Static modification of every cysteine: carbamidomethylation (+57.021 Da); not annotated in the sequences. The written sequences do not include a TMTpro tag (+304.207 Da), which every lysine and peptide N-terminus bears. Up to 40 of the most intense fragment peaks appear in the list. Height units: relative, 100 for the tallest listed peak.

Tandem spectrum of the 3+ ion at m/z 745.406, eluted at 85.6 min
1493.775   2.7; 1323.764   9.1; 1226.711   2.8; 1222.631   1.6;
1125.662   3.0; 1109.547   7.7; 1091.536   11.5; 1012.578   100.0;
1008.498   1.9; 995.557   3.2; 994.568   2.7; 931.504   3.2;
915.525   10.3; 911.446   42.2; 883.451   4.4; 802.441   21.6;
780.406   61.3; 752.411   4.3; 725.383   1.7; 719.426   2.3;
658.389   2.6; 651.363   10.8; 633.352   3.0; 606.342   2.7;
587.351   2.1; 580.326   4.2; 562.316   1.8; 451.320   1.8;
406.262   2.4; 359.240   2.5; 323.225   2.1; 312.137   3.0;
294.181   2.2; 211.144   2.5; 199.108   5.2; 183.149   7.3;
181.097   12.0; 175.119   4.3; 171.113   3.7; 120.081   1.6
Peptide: TSSAEMPTIPLGSAVEAIR, high
PTMs: only the fixed ones
Chemical formula: C90[13C]7H165N23[15N]2O32S
Calculated monoisotopic mass: 2233.1949 Da
Intensity explained: 94%
Bond coverage: 14 of 18
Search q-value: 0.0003
Precursor neutral mass: 2233.196 Da
Marked peaks: 171.113 -> int(LG), 175.119 -> y1+, 181.097 -> int(PT-H2O), 183.149 -> int(IP-CO), 199.108 -> int(PT), 211.144 -> int(IP), 294.181 -> y5++, 359.240 -> y3+, 406.262 -> b1+, 562.316 -> b3-H2O+, 580.326 -> b3+, 587.351 -> y5+, 633.352 -> b4-H2O+, 651.363 -> b4+, 658.389 -> y6+, 752.411 -> a5+, 780.406 -> b5+, 802.441 -> y8+, 883.451 -> a6+, 911.446 -> b6+, 915.525 -> y9+, 994.568 -> y10-H2O+, 995.557 -> y10-NH3+, 1008.498 -> b7+, 1012.578 -> y10+, 1091.536 -> b8-H2O+, 1109.547 -> b8+, 1125.662 -> y11+, 1222.631 -> b9+, 1226.711 -> y12+, 1323.764 -> y13+

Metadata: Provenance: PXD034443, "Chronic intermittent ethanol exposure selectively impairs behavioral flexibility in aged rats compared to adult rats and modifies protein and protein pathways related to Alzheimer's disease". Sample: Rattus norvegicus. Experimental condition: material: hippocampus; time: aged (70 weeks old at start); tmt mix: ethanol gavage and water gavage rats; fraction: 2. The sample was digested using trypsin. The mass spectrometer used for acquisition was Q Exactive HF.